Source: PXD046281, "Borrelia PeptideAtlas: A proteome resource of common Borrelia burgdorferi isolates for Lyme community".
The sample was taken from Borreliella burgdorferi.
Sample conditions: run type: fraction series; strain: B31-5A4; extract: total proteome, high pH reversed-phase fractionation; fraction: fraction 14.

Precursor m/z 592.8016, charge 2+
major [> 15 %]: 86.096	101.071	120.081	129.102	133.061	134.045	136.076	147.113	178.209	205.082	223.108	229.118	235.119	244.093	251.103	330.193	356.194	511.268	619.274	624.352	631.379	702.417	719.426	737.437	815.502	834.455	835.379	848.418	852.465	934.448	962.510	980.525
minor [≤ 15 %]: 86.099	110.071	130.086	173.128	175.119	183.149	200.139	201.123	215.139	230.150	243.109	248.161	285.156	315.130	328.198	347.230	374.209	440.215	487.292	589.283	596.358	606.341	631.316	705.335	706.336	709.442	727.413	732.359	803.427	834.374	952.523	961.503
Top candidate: HPLYLLN[Deamidated]QAD [near certain]
Modifications: deamidation on N7
Chemical formula: C54H81N13O17
Calculated mass: 1183.5873 Da
Error: +1.1 ppm
Intensity explained: 43%
Measured neutral mass: 1183.589 Da
Order taken from the database: H1-P2, L3-Y4
Ions assigned:
  86.096 imm. L/I
  101.071 imm. Q
  110.071 imm. H
  134.045 y1+
  136.076 imm. Y
  205.082 y2+
  235.119 b2+
  315.130 y3-H2O+
  330.193 b3-H2O+
  374.209 PLY internal
  487.292 PLYL internal
  511.268 b4+
  596.358 a5+
  606.341 b5-H2O+
  624.352 b5+
  709.442 a6+
  719.426 b6-H2O+
  737.437 b6+
  834.455 b7-H2O+
  852.465 b7+
  952.523 a8+
  962.510 b8-H2O+
  980.525 b8+